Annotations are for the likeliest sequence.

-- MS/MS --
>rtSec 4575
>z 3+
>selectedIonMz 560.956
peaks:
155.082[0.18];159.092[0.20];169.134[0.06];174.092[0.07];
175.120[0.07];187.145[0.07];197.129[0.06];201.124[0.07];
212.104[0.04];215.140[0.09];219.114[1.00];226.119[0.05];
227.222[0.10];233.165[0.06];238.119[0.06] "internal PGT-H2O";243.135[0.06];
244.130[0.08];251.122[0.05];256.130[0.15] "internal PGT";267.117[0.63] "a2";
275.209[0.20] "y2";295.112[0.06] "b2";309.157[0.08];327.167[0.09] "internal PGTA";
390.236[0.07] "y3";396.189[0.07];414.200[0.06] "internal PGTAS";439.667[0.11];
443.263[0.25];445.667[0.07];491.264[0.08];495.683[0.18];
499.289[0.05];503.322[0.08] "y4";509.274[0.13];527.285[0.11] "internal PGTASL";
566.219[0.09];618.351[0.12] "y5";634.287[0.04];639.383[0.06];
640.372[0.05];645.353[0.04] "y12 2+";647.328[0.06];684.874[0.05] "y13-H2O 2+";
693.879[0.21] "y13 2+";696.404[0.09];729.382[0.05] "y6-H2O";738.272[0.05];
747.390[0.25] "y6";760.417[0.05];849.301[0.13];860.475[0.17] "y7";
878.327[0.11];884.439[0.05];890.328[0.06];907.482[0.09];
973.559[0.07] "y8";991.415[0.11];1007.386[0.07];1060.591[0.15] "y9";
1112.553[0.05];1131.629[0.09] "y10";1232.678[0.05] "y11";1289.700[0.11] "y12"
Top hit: YMPGTASLIEDIDKK
Confidence in the match: 99%
PTMs: none
Molecular formula: C74H121N17O25S
Calculated mass: 1679.8440 Da
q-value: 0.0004
Species: Danio rerio
Precursor neutral mass: 1679.846 Da
Termini: one end was not made by the enzyme

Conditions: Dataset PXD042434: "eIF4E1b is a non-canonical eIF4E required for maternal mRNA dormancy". This sample is of Danio rerio origin. Protease for the digest: trypsin. The spectra were recorded with HCD fragmentation.